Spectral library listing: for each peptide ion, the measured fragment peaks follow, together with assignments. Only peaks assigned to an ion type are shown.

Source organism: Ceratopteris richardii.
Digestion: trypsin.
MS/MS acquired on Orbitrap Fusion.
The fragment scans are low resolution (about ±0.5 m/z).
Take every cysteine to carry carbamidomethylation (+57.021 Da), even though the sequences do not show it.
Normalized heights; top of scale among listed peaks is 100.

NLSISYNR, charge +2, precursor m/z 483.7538
739.29,100 y6
474.91,74 p-H2O++
740.27,35 y6 M+1
539.20,33 y4
228.15,30 b2
652.25,24 y5
200.14,22 a2
410.17,17 b4-H2O
653.23,10 y5 M+1
315.17,9 b3
452.21,8 y3
540.13,8 y4 M+1
428.19,5 b4
515.31,4 b5
722.28,4 y6-NH3
297.20,3 b3-H2O
453.30,3 y3 M+1
211.13,2 b2-NH3
289.11,2 y2
723.37,1 y6-NH3 M+1
516.34,1 b5 M+1
Confidence: 99%

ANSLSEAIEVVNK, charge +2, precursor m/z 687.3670
678.08,100 p-H2O++
988.49,70 y9
588.32,54 y5
901.44,42 y8
459.29,40 y4
989.43,37 y9 M+1
701.40,35 y6
1014.56,35 b10
772.45,33 y7
1113.54,31 b11
360.15,28 y3
656.33,25 b7-NH3
769.39,25 b8-NH3
589.34,23 y5 M+1
1188.63,21 y11
261.13,20 y2
673.35,19 b7
915.33,18 b9
702.38,16 y6 M+1
902.46,14 y8 M+1
1096.52,13 b11-NH3
1101.53,13 y10
1114.52,13 b11 M+1
652.04,13 y12++
773.46,12 y7 M+1
1095.55,12 b11-H2O
1227.54,11 b12
1015.67,11 b10 M+1
Confidence: 99%